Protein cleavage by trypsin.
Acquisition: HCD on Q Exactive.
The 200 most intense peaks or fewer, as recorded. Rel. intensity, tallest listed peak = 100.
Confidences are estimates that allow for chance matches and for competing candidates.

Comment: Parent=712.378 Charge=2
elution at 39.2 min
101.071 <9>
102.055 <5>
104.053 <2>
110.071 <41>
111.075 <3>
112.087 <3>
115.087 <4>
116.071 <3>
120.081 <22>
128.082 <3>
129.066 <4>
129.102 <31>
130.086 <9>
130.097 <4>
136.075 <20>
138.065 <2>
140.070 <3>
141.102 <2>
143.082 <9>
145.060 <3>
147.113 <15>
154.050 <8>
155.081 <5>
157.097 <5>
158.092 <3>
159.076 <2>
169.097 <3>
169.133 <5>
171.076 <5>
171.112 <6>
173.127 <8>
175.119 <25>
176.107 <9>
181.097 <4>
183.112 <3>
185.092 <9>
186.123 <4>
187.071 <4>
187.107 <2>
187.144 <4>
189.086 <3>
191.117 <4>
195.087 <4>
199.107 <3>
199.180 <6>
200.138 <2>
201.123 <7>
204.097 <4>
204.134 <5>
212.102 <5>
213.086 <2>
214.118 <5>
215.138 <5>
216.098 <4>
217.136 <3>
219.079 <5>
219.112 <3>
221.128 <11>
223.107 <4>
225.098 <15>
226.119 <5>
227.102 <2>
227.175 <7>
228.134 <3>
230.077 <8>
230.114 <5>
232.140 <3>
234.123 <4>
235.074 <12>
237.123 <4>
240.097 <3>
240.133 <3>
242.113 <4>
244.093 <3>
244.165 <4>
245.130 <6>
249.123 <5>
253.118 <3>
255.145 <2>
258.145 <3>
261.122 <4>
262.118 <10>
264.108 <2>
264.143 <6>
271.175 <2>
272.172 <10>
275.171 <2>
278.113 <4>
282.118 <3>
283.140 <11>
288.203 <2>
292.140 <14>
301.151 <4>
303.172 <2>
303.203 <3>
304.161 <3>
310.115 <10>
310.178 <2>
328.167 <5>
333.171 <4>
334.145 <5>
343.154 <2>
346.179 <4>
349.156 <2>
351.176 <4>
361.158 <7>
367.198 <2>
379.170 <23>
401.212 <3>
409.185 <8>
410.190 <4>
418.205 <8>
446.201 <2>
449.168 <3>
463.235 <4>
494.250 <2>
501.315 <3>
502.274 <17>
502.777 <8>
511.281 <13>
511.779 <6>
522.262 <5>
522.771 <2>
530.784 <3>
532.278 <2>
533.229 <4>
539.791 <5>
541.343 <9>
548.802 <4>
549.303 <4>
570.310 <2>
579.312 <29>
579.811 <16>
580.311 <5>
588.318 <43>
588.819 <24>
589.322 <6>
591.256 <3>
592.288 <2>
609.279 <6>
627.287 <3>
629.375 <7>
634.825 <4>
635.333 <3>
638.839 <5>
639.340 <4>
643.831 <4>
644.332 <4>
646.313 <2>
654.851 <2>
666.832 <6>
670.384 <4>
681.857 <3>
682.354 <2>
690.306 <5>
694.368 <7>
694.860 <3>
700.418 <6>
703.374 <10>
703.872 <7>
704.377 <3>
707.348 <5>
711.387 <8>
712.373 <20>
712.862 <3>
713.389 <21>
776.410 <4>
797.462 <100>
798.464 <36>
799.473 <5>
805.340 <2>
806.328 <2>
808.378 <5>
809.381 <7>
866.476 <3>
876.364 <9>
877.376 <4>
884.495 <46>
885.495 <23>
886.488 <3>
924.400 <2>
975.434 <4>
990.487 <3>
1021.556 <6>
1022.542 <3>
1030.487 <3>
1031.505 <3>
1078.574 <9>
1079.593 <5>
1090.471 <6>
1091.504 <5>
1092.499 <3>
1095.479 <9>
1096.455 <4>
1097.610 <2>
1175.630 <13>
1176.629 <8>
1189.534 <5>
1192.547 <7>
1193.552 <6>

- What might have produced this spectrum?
  FTPGHSPAGAGGVIR
Confidence in the match: high, 99%
Next best: none in contention

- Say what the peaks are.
  AG-CO internal (101.071), H immonium (110.071), H immonium iso1 (111.075), R-NH3 immonium (112.087), F immonium (120.081), AG internal (129.066), GV-CO internal (129.102), PA-CO internal (141.102), PG internal (155.081), GV internal (157.097), y1-NH3 (158.092), PA internal (169.097), TP-CO internal (171.112), y1 (175.119), TP-H2O internal (181.097), SP internal (185.092), GH internal (195.087), TP internal (199.107), GGV internal (214.118), a2 (221.128), HS internal (225.098), PAG internal (226.119), b2 (249.123), GHS-H2O internal (264.108), y2-NH3 (271.175), GHS internal (282.118), y2 (288.203), PGH internal (292.140), b3-H2O (328.167), b3 (346.179), PGHS internal (379.170), y5 (501.315), y11-H2O 2+ (502.274), y11-H2O 2+ iso1 (502.777), y11 2+ (511.281), y11 2+ iso1 (511.779), y12-H2O 2+ (530.784), y12 2+ (539.791), y13-H2O 2+ (579.312), y13-H2O 2+ iso1 (579.811), y13-H2O 2+ iso2 (580.311), y13 2+ (588.318), y13 2+ iso1 (588.819), y13 2+ iso2 (589.322), b6-H2O (609.279), b6 (627.287), y7 (629.375), y14 2+ (638.839), y14 2+ iso1 (639.340), parent-H2O 2+ (703.374), parent-H2O 2+ iso1 (703.872), parent-H2O 2+ iso2 (704.377), parent 2+ (712.373), y9 (797.462), y9 iso1 (798.464), y9 iso2 (799.473), y10-H2O (866.476), y10 (884.495), y10 iso1 (885.495), y11 (1021.556), y12 (1078.574), y13 (1175.630), y13 iso1 (1176.629)

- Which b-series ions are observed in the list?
  b2, b3 and b6.

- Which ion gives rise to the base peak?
  The ion y9 gives the peak at m/z 797.462; it corresponds to the last 9 residues (PAGAGGVIR), charge 1+.

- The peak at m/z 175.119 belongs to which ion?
  m/z 175.119 is identified as y1, representing the last residue (R), charge 1+.